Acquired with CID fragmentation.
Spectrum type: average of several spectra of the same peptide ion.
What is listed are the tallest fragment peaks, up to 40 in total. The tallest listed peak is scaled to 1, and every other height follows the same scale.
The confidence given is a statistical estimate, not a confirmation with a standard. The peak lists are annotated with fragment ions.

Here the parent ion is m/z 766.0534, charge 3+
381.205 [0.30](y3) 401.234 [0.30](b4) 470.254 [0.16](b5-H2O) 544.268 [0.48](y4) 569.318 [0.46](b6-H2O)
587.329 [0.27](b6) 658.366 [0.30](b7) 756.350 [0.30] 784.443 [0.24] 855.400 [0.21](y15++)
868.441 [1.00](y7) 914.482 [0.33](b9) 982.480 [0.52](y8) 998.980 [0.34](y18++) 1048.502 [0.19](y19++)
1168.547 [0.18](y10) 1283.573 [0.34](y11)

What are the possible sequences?
SLVTSVAQQVDGENPNLYFSK 0.99